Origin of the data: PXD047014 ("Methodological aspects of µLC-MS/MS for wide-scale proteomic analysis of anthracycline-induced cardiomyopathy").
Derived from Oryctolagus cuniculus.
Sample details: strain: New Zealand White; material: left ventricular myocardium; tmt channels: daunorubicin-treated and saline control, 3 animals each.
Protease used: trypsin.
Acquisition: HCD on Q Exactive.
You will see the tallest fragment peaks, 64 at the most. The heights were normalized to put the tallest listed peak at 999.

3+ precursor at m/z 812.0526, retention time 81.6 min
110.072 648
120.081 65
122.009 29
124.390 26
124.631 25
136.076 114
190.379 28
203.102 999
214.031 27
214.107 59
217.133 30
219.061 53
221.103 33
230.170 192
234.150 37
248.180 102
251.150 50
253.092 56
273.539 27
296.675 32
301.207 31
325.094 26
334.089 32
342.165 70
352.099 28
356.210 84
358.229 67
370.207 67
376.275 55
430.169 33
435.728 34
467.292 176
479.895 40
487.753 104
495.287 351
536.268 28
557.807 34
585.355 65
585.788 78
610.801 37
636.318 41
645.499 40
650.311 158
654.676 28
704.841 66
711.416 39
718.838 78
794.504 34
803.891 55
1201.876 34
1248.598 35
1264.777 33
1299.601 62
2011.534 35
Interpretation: (tmt)-AGHPFMWNEHLGYVLTC(mmts)PS
How sure: confident
Formula: C108[13C]4H161N26[15N]O28S3 | Calculated mass: 2433.1271 Da | Precursor mass error: +3.6 ppm | Share of listed intensity explained: 70% | Bonds covered: 12 of 18 | Taxon: Oryctolagus cuniculus | Measured neutral mass: 2433.136 Da | Residues the ladder does not order: W7-N8, L11-G12, Y13-T16, P18-S19
Ion assignments:
110.072 648 immonium H
120.081 65 immonium F
122.009 29 unassigned
124.390 26 unassigned
124.631 25 unassigned
136.076 114 immonium Y
190.379 28 unassigned
203.102 999 y2
214.031 27 unassigned
214.107 59 unassigned
217.133 30 unassigned
219.061 53 unassigned
221.103 33 unassigned
230.170 192 cleaved tag
234.150 37 unassigned
248.180 102 unassigned
251.150 50 internal HL
253.092 56 unassigned
273.539 27 unassigned
296.675 32 b4^2+
301.207 31 b1
325.094 26 unassigned
334.089 32 y3-H2O
342.165 70 unassigned
352.099 28 y3
356.210 84 unassigned
358.229 67 b2
370.207 67 b5^2+
376.275 55 unassigned
430.169 33 internal WNE
435.728 34 b6^2+
467.292 176 a3
479.895 40 unassigned
487.753 104 unassigned
495.287 351 b3
536.268 28 unassigned
557.807 34 unassigned
585.355 65 unassigned
585.788 78 b8^2+
610.801 37 unassigned
636.318 41 unassigned
645.499 40 unassigned
650.311 158 b9^2+
654.676 28 unassigned
704.841 66 unassigned
711.416 39 unassigned
718.838 78 b10^2+
794.504 34 unassigned
803.891 55 b12^2+
1201.876 34 unassigned
1248.598 35 unassigned
1264.777 33 unassigned
1299.601 62 b9
2011.534 35 unassigned